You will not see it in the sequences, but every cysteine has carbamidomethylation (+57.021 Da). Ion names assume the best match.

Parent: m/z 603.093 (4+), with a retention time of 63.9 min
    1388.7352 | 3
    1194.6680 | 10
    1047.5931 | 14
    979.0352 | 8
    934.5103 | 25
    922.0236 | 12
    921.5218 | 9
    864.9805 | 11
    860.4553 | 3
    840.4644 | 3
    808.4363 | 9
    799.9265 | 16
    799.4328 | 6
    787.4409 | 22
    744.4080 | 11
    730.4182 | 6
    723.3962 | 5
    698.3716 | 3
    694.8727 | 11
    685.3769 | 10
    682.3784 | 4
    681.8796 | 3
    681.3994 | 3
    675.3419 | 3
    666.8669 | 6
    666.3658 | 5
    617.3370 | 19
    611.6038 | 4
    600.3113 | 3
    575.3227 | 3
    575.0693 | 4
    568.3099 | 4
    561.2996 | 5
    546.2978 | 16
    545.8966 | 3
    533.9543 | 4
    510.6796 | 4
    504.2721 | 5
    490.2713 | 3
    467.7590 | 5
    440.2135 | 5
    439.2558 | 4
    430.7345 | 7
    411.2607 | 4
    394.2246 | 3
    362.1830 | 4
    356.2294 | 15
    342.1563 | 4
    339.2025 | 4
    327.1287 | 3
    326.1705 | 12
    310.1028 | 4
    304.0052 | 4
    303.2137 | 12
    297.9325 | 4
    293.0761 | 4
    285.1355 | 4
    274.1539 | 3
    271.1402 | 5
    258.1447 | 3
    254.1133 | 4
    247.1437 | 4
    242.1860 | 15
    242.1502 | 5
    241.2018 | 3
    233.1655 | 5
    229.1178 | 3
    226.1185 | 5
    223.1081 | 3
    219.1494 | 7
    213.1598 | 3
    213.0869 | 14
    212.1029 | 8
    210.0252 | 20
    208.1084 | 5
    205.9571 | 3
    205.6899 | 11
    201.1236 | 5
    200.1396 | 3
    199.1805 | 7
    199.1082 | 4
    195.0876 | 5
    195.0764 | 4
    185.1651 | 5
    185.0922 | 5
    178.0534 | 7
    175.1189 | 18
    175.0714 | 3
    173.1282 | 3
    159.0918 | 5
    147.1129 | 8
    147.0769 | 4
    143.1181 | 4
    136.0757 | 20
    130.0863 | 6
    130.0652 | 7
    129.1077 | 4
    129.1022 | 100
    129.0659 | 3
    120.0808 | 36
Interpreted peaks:
| m/z | ion |
|---|---|
| 175.1189 | y1 +R |
| 303.2137 | y2 +K |
| 546.2978 | y4 +NE |
| 617.3370 | y5 +A |
| 730.4182 | y6 +L |
| 787.4409 | y7 +G |
| 394.2246 | y7^2+ |
| 934.5103 | y8 +F |
| 467.7590 | y8^2+ |
| 1047.5931 | y9 +L |
| 1194.6680 | y10 +F |
| 666.3658 | y11^2+ +H |
| 1388.7352 | y12 +G |
| 694.8727 | y12^2+ |
| 744.4080 | y13^2+ +V |
| 808.4363 | y14^2+ +Q |
| 864.9805 | y15^2+ +I |
| 921.5218 | y16^2+ +L |
| 979.0352 | y17^2+ +D |
| 685.3769 | y18^3+ +P |
| 723.3962 | y19^3+ +N |
| 242.1860 | b2 +LK |
| 356.2294 | b3 +N |
| 568.3099 | b5 +PD |
| 681.3994 | b6 +L |
| 681.8796 | b12^2+ |
| 840.4644 | b15^2+ +LFG |
| 600.3113 | y5-NH3 |
| 799.4328 | y14-H2O^2+ |
| 799.9265 | y14-NH3^2+ |
| 339.2025 | b3-NH3 |
| 185.0922 | int PD-CO |
| 195.0876 | int GH |
| 201.1236 | int DL-CO |
| 212.1029 | int NP |
| 213.0869 | int PD |
| 229.1178 | int DL |
| 242.1502 | int IQ |
| 258.1447 | int EK |
| 285.1355 | int HF |
| 326.1705 | int PDL |
| 327.1287 | int NPD |
| 342.1563 | int GHF |
| 439.2558 | int PDLI |
| 440.2135 | int NPDL |
| 120.0808 | immonium F |
| 666.8669 | y11^2+ M+1 |
| 682.3784 | b12^2+ M+1 |
| 922.0236 | y16^2+ M+1 |
Peptide: LKNPDLIQVGHFLFGLANEKR (prob. 0.99)
Molecular formula: C111H177N31O29; Intensity explained: 56%; Measured neutral mass: 2408.343 Da; Order not shown by the fragments: L1-K2, N18-E19

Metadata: Source species: Homo sapiens. Sample conditions: material: oocyte (single cell); time: metaphase II; treatment: in vitro maturation. Peptides were produced with trypsin as the protease. Instrument and fragmentation method: Q Exactive HF, HCD.